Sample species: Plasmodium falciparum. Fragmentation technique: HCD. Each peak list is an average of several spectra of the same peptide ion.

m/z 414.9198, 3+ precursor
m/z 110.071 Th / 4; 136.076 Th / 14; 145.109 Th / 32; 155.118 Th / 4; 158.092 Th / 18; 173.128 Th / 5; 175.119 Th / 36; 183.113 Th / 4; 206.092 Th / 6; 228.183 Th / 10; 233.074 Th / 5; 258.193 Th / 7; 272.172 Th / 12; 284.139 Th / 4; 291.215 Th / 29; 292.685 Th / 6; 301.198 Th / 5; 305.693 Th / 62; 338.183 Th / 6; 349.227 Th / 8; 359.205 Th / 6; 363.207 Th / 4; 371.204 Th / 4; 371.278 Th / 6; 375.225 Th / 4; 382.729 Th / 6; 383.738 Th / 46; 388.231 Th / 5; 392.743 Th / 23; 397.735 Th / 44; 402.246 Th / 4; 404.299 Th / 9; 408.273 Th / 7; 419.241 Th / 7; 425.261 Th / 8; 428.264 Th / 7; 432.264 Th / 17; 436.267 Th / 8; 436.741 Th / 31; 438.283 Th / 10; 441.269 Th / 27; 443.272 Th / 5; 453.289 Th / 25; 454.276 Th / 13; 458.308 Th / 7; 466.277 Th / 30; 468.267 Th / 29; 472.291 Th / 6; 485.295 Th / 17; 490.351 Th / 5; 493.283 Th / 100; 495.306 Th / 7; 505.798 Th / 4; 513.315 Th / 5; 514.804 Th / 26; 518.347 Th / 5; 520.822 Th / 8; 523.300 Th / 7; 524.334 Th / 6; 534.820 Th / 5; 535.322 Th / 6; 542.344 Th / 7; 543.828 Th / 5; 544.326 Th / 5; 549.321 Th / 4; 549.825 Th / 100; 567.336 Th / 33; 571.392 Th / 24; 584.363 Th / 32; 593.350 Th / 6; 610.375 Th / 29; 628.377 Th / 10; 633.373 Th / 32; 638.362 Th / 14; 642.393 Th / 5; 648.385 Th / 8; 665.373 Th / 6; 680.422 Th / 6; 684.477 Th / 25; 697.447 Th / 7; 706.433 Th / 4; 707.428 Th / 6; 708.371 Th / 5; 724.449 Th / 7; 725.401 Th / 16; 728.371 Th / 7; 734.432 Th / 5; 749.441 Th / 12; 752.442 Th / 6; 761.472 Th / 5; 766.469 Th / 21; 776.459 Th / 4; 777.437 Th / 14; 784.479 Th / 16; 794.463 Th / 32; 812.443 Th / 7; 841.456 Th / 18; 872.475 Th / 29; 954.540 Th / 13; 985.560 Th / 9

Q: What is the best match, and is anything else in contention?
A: [iTRAQ4plex]-ILFDK[iTRAQ4plex]YR
P(correct): 0.99
Other candidates: nothing close

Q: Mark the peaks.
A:
immonium Y 136.076
intact tag 145.109
y1-17 158.092
y1 175.119
b1 258.193
y3(2+) 305.693
y2 338.183
y4(2+) 363.207
b2 371.278
y5(2+) 436.741
b5(2+) 453.289
a3 490.351
y6(2+) 493.283
b3 518.347
b6(2+) 534.820
b6(2+) isotope 535.322
y3-17 593.350
y3 610.375
b4 633.373
internal LFDK[iTRAQ4plex] 648.385
y4 725.401
y5 872.475
y6 985.560

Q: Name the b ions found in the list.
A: b1, b2, b3, b4, b5 and b6.

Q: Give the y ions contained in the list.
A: y1, y2, y3, y4, y5 and y6.

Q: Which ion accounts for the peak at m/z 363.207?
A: At m/z 363.207 the ion is y4(2+), which denotes the last 4 residues (DKYR), charge 2+.